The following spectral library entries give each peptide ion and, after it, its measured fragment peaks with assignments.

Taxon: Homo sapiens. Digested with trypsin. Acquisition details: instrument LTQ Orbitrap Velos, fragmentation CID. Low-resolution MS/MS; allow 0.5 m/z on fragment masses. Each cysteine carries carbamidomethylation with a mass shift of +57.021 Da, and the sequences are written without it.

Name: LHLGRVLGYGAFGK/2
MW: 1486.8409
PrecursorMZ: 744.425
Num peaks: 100
223.1 60 a2
251.2 160 b2
288.3 75
291.2 61
335.3 73
347.3 92
388.3 69
406.3 64
418.4 61
450.3 67
464.2 306
465.0 87
478.2 181
479.3 69 y5
517.2 123
577.3 298 b5
578.3 111 b5 M+1
579.3 61
586.8 174
598.4 109
599.4 77
607.5 126
622.7 61
623.4 59
627.3 119
628.3 84
629.3 86
630.5 106
631.5 405
634.3 424
635.4 111
642.5 124
644.4 60
645.3 376
646.4 103
652.3 79
662.5 70
671.2 55
676.4 422 b6
677.6 103
678.4 79
679.6 57
680.7 211
681.5 91
687.4 102
691.8 61
692.6 114
699.4 352 y7
700.4 182 y7 M+1
701.4 71
706.8 62
708.2 83
709.6 134
712.1 66
714.2 66
717.4 63
723.5 57
726.6 421
727.5 309
728.4 68
729.7 59
732.3 97
733.1 114
735.3 416 parent-H2O^2
736.0 584
737.0 57
765.4 100
775.5 76
789.5 215 b7
790.6 141 b7 M+1
812.4 218 y8
813.5 124 y8 M+1
844.4 999
845.4 410
846.4 77
855.5 260
856.5 101
911.5 320 y9
912.5 208 y9 M+1
917.2 63
950.1 81
972.5 199
973.5 82
983.5 57
1010.5 381
1011.5 160
1025.5 195
1026.4 63
1042.5 91
1082.6 65
1101.5 162
1123.6 121
1124.7 62
1154.5 73
1172.6 80
1197.6 139
1198.7 93
1237.7 551 y12
1238.7 389 y12 M+1
1239.7 145
Confidence in the match: 0.90